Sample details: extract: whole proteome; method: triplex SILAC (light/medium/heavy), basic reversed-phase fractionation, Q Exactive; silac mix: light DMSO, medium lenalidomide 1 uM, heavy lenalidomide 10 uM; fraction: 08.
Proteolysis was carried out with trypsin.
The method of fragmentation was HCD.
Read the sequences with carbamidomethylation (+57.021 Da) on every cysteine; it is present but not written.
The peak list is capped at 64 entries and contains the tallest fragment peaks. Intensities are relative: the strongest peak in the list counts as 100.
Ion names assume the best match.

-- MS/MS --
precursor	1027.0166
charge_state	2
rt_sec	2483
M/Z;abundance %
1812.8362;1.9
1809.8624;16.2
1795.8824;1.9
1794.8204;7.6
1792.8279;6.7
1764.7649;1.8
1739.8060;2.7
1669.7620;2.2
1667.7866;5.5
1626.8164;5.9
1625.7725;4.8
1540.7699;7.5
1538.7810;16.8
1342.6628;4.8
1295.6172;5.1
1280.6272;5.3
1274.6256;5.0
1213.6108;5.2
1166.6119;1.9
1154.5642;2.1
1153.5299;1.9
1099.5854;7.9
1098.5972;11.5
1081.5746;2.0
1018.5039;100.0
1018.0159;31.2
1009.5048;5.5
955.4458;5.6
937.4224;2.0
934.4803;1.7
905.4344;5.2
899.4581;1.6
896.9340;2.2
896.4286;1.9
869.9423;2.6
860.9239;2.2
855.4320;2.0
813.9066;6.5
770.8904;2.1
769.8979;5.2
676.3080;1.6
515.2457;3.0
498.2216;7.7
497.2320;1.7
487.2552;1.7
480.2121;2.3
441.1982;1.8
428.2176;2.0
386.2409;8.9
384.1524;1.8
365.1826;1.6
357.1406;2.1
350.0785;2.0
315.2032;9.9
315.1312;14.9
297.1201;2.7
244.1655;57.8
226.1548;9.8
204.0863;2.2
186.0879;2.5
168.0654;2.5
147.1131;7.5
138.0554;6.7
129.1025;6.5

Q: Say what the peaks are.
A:
147.11  y1
244.17  y2
315.20  y3
386.24  y4
1098.60  y10
1213.61  y11
1342.66  y12
1538.78  y14
769.90  y14(2+)
869.94  y16(2+)
934.48  y17(2+)
186.09  b2
315.13  b3
428.22  b4
515.25  b5
955.45  b9
1667.79  b15
1809.86  b17
905.43  b17(2+)
129.10  y1-18
226.15  y2-18
1081.57  y10-17
297.12  b3-18
497.23  b5-18
498.22  b5-17
937.42  b9-18
676.31  b12-17(2+)
860.92  b16-18(2+)
1792.83  b17-17
896.43  b17-18(2+)
896.93  b17-17(2+)
487.26  a5
1018.02  prec-18(2+)
1018.50  prec-17(2+)
441.20  internal-PVED

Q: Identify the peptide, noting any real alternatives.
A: QGELSPVEDQREGLEAAPK
Match confidence: 99%
Other possibilities: none in contention

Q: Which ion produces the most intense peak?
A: The signal at m/z 1018.5039 is annotated prec-17(2+): the whole peptide after loss of ammonia.

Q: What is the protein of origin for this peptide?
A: Epithelial-stromal interaction protein 1 (EPSTI1, Q96J88), residues 31 to 49.

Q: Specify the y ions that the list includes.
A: y1, y2, y3, y4, y10, y11, y12, y14, y16 and y17.

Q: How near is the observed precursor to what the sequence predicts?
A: The expected m/z is 1027.0135, making the error +3.1 ppm.